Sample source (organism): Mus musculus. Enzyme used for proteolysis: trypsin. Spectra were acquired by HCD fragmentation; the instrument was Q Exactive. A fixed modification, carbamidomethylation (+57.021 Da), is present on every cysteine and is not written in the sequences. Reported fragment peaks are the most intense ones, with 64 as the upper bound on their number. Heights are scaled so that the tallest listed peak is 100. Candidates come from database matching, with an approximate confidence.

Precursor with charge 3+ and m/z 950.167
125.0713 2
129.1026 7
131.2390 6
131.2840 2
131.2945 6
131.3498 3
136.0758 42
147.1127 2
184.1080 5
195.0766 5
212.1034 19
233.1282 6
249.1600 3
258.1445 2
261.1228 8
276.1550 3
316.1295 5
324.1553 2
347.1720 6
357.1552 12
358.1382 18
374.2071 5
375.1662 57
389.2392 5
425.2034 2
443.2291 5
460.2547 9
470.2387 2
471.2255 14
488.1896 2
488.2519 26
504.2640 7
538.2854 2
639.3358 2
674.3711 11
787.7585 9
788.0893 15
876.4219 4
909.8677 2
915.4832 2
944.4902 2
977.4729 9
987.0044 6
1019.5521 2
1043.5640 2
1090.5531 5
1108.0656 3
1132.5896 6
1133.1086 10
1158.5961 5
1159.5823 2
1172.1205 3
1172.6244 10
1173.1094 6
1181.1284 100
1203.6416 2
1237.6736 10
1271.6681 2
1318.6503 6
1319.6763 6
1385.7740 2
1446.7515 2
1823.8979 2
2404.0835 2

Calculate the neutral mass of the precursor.
First m/z − 1.00728, then × 3: 2847.479 Da.

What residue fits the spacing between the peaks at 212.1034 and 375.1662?
The residue matching the gap of 163.0628 is tyrosine (Y), residue mass 163.0633.

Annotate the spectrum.
y(1) = 147.1127, y(2) = 276.1550, y(3) = 389.2392, y(4) = 504.2640, y(6) = 674.3711, y(8) = 876.4219, y(9) = 977.4729, y(10) = 1090.5531, y(11) = 1203.6416, y(12) = 1318.6503, y(13) = 1446.7515, y(18)^2 = 1019.5521, y(20)^2 = 1132.5896, y(21)^2 = 1181.1284, y(22)^2 = 1237.6736, b(2) = 212.1034, b(3) = 375.1662, b(4) = 488.2519, b(21)^2 = 1173.1094, y(1)-H2O = 129.1026, y(2)-H2O = 258.1445, y(21)-H2O^2 = 1172.1205, y(21)-NH3^2 = 1172.6244, b(2)-NH3 = 195.0766, b(3)-H2O = 357.1552, b(3)-NH3 = 358.1382, b(4)-H2O = 470.2387, b(4)-NH3 = 471.2255, b(20)-NH3^2 = 1108.0656, a(2) = 184.1080, a(3) = 347.1720, a(4) = 460.2547, p-NH3^3 = 944.4902, int. PY-CO = 233.1282, int. PY = 261.1228, int. PPE = 324.1553, int. PYL = 374.2071, int. PPET = 425.2034, int. PPETI = 538.2854, int. PPETIT = 639.3358, imm. Y = 136.0758

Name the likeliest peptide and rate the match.
NPYLPPETITYLKDILTSN(deam)GIDIEK
How sure: 0.98

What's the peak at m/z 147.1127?
The ion y(1) gives the peak at m/z 147.1127; it corresponds to the last residue (K), charge 1+.

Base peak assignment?
Ion y(21)^2 is the peak at m/z 1181.1284: the last 21 residues (PPETITYLKDILTSNGIDIEK), charge 2+.